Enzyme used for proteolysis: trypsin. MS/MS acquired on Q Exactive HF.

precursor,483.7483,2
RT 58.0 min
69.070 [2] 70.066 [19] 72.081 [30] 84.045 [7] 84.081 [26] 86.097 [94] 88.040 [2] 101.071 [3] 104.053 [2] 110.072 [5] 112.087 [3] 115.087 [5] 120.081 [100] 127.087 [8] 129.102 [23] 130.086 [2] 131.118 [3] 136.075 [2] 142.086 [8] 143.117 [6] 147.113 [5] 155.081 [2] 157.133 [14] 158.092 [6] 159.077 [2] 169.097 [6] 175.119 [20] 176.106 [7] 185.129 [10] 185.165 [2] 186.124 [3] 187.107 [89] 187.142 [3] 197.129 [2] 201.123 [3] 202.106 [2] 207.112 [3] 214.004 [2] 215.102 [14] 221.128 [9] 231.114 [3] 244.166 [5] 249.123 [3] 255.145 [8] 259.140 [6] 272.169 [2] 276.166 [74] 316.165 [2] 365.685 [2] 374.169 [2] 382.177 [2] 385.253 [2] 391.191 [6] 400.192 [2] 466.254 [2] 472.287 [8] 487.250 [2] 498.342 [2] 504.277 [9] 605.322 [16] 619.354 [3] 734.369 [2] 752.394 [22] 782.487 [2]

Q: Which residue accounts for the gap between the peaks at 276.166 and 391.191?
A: Gap: 115.025 | Match: aspartate (D) | Residue mass: 115.027

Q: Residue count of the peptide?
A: It contains 8 residues.

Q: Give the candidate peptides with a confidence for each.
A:
1) DVFTLDTR | 99%

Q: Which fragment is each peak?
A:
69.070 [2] [n/a] 70.066 [19] [n/a] 72.081 [30] [V immonium] 84.045 [7] [n/a] 84.081 [26] [n/a] 86.097 [94] [L/I immonium] 88.040 [2] [a1] 101.071 [3] [n/a] 104.053 [2] [n/a] 110.072 [5] [n/a] 112.087 [3] [R-NH3 immonium] 115.087 [5] [n/a] 120.081 [100] [F immonium] 127.087 [8] [n/a] 129.102 [23] [n/a] 130.086 [2] [n/a] 131.118 [3] [n/a] 136.075 [2] [n/a] 142.086 [8] [n/a] 143.117 [6] [n/a] 147.113 [5] [n/a] 155.081 [2] [n/a] 157.133 [14] [n/a] 158.092 [6] [y1-NH3] 159.077 [2] [n/a] 169.097 [6] [n/a] 175.119 [20] [y1] 176.106 [7] [n/a] 185.129 [10] [n/a] 185.165 [2] [n/a] 186.124 [3] [n/a] 187.107 [89] [a2] 187.142 [3] [n/a] 197.129 [2] [n/a] 201.123 [3] [n/a] 202.106 [2] [n/a] 207.112 [3] [n/a] 214.004 [2] [n/a] 215.102 [14] [b2] 221.128 [9] [int. FT-CO] 231.114 [3] [int. FT-H2O] 244.166 [5] [n/a] 249.123 [3] [int. FT] 255.145 [8] [n/a] 259.140 [6] [y2-NH3] 272.169 [2] [n/a] 276.166 [74] [y2] 316.165 [2] [n/a] 365.685 [2] [n/a] 374.169 [2] [y3-NH3] 382.177 [2] [n/a] 385.253 [2] [n/a] 391.191 [6] [y3] 400.192 [2] [n/a] 466.254 [2] [n/a] 472.287 [8] [n/a] 487.250 [2] [y4-NH3] 498.342 [2] [n/a] 504.277 [9] [y4] 605.322 [16] [y5] 619.354 [3] [n/a] 734.369 [2] [n/a] 752.394 [22] [y6] 782.487 [2] [n/a]

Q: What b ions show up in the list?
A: b2.

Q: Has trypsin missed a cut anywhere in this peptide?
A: Zero missed sites.

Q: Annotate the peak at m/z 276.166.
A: m/z: 276.166 | Ion: y2 | Description: the last 2 residues (TR), charge 1+

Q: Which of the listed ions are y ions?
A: y1, y2, y3, y4, y5 and y6.